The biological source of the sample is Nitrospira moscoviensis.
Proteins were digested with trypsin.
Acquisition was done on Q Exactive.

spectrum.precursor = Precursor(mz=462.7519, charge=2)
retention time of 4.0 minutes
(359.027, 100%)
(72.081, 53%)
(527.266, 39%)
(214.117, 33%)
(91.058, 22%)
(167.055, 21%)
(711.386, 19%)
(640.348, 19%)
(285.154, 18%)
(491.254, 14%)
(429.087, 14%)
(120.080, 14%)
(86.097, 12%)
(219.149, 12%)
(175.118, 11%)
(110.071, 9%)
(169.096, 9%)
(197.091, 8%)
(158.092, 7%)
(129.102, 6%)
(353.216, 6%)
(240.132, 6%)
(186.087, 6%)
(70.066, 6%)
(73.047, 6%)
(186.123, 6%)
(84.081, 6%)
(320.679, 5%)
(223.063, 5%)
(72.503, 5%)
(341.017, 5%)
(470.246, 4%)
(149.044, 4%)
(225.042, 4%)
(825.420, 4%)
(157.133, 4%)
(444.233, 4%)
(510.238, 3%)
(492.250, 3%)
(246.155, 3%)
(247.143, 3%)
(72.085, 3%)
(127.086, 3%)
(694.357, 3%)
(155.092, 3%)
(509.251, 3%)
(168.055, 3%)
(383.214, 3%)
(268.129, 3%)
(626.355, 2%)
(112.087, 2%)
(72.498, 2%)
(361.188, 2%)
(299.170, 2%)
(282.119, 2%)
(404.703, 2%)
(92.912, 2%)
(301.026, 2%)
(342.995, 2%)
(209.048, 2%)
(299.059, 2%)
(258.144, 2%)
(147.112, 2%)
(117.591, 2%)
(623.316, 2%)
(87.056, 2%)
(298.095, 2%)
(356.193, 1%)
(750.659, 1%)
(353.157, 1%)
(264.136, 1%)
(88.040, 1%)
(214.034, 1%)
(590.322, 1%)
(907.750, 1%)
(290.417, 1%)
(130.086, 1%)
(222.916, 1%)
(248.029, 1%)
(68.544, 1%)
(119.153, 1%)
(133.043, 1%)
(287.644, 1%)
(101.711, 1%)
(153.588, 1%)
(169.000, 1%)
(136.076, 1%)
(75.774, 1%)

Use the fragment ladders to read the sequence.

For precursor m/z 462.7519 and charge 2+: neutral mass 923.489 Da.

Reading from the C-terminal end, the y series starts at water plus a proton (19.018):
y1 175.118: +156.100 = R
y2 246.155: +71.037 = A
y3 383.214: +137.059 = H
y4 470.246: +87.032 = S
y5 527.266: +57.020 = G
y6 640.348: +113.082 = L/I
y7 711.386: +71.038 = A
Spacing between the final y ion and MH+: 213.11 = a gap that could be G + R, or N + V

b-ion series, N-terminus onward, starting at 1.007 (a proton):
b2 214.117: +213.110 = a gap that could be G + R, or N + V
b3 285.154: +71.037 = A

Together the steps give {213.110}ALGSHAR, with each open stretch written as its mass. Mass does not tell L from I, so L stands for either.

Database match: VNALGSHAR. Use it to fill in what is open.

VN accounts for the 213.110 gap (calc. 213.111).
Whole peptide: calculated 923.494 Da, measured 923.489.

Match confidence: almost certain
Explained peaks:
  72.081 immonium V
  86.097 immonium L/I
  87.056 immonium N
  110.071 immonium H
  112.087 immonium R-NH3
  158.092 y1-NH3
  175.118 y1
  186.087 int. NA
  186.123 a2
  197.091 b2-NH3
  214.117 b2
  240.132 int. LGS-H2O
  246.155 y2
  258.144 int. LGS
  264.136 y5^2
  268.129 b3-NH3
  282.119 int. GSH
  285.154 b3
  299.170 int. NAL
  320.679 y6^2
  353.157 int. GSHA
  356.193 y7^2
  383.214 y3
  404.703 y8-NH3^2
  470.246 y4
  509.251 y5-H2O
  510.238 y5-NH3
  527.266 y5
  640.348 y6
  694.357 y7-NH3
  711.386 y7